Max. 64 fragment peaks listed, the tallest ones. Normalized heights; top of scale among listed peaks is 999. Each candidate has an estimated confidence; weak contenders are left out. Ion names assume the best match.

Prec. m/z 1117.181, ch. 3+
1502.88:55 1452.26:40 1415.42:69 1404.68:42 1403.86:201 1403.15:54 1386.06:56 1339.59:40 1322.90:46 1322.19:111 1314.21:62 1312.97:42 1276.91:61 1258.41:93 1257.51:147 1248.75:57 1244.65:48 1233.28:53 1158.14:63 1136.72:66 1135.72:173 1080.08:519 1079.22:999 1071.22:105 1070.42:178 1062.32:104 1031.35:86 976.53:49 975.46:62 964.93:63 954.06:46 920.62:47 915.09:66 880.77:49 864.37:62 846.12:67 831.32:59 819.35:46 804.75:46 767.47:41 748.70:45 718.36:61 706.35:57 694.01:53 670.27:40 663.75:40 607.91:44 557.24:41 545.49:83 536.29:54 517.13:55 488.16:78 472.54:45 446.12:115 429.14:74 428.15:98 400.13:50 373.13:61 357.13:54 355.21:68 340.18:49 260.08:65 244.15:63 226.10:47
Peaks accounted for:
y5 488.16
y7 +SM 706.35
y12^2 663.75
y20^2 1079.22
y21^2 +I 1135.72
y23^2 +NE 1257.51
y25^2 +YE 1403.15
b3 +SGN(deam) 260.08
b5 +AD 446.12
b6 +V 545.49
y2-NH3 244.15
b5-H2O 428.15
b10-H2O 1062.32
y20-H2O^2 or y20-NH3^2 1070.42
Best hit: SGN(deam)ADVYENEIPGGQYTNLHFQAHSMGLGNK
Assignment confidence: high
Could also be: none found
Molecular formula: C144H213N41O50S; Intensity explained: 39%; Bonds covered: 9 of 30; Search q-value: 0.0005; Stretches of unproven order: S1-N3, A4-D5, Y7-E8, N9-E10, P12-L19, H20-H24, S25-M26, G27-K31

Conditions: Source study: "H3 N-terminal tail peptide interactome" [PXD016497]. The sample is from Xenopus laevis. The protease used was trypsin. Measured on Orbitrap Fusion (HCD). Fragments were measured at unit resolution, so match them within 0.5 m/z.